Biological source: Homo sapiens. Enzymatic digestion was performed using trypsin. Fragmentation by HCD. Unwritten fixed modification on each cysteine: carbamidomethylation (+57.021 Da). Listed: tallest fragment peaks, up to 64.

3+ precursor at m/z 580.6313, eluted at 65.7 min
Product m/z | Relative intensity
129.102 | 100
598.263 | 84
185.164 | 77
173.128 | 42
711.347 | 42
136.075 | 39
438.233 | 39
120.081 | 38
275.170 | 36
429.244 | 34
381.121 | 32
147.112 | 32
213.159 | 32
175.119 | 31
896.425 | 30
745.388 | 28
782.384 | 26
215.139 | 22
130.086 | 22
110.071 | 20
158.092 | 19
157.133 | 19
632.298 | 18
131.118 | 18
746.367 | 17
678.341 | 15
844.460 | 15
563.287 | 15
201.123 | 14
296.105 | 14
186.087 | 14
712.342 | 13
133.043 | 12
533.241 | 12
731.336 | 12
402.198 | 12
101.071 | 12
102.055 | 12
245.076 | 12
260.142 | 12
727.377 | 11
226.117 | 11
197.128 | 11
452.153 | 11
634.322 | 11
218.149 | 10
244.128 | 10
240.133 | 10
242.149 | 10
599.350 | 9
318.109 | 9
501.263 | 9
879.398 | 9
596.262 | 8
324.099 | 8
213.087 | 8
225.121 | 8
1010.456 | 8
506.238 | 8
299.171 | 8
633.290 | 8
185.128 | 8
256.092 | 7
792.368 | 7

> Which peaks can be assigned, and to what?
147.112 -> y_1 +K; 218.149 -> y_2 +A; 275.170 -> y_3 +G; 438.233 -> y_4 +Y; 598.263 -> y_5 +C; 711.347 -> y_6 +I; 782.384 -> y_7 +A; 896.425 -> y_8 +N; 213.159 -> b_2 +LV; 745.388 -> b_7; 844.460 -> b_8 +V; 129.102 -> y_1-H2O; 130.086 -> y_1-NH3; 201.123 -> y_2-NH3; 879.398 -> y_8-NH3; 727.377 -> b_7-H2O; 185.164 -> a_2; 157.133 -> int AI-CO; 158.092 -> int NA-CO; 185.128 -> int AI; 186.087 -> int NA; 244.128 -> int KD; 260.142 -> int MK; 296.105 -> int CY-CO; 299.171 -> int NAI; 324.099 -> int CY; 381.121 -> int CYG; 402.198 -> int KDSA; 133.043 -> C(cam) immonium; 136.075 -> Y immonium

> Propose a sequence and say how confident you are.
LVMKDSAVNAICYGAK
Confidence: 0.99
Lower-ranked matches: none

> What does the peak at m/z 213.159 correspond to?
Peak m/z 213.159 -> b_2: the first 2 residues (LV), charge 1+.

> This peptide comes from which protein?
H/ACA ribonucleoprotein complex subunit DKC1 (DKC1, O60832), residues 299 to 314.

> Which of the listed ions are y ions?
y1, y2, y3, y4, y5, y6, y7 and y8.

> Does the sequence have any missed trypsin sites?
The peptide has 1, after K4.